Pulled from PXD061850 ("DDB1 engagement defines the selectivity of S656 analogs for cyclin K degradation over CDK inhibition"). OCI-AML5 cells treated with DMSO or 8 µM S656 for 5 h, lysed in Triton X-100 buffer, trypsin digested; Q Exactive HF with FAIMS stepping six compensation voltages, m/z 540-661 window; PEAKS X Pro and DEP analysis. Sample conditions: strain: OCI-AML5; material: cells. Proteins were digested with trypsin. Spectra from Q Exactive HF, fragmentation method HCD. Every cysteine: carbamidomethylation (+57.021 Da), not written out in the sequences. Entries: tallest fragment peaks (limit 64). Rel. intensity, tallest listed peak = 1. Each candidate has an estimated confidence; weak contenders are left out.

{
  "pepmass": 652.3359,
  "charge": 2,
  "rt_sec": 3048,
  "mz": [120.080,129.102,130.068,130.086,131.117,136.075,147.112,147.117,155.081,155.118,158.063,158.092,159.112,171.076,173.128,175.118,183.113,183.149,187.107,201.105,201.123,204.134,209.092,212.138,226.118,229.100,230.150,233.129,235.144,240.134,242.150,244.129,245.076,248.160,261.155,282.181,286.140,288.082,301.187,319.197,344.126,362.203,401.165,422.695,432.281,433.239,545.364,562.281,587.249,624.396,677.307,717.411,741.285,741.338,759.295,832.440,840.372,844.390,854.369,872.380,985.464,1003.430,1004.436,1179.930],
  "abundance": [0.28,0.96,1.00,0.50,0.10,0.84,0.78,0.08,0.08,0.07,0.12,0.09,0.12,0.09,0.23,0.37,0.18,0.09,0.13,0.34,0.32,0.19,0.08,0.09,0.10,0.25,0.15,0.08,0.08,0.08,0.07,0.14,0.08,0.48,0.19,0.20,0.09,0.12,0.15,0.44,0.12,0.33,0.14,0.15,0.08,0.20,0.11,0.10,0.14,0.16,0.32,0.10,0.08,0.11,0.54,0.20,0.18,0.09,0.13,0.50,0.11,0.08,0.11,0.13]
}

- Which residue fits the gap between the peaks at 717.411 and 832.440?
  Gap: 115.029 | Match: aspartate (D) | Residue mass: 115.027

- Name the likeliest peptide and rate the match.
  [Delta:H(2)C(2)]-MADKDGDLIATK [0.90]

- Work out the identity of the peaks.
    129.102 y1-H2O
  130.068 a1
  130.086 y1-NH3
  147.112 y1
  158.063 b1
  201.105 a2
  229.100 b2
  230.150 y2-H2O
  244.129 int(DK)
  248.160 y2
  286.140 int(GDL)
  288.082 int(DGD)
  301.187 y3-H2O
  319.197 y3
  344.126 b3
  401.165 int(DGDL)
  432.281 y4
  545.364 y5
  587.249 b5
  717.411 y7
  741.285 b7-H2O
  759.295 b7
  832.440 y8
  844.390 a8
  854.369 b8-H2O
  872.380 b8
  985.464 b9

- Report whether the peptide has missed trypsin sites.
  Cleavage did not occur after K4; the total is 1.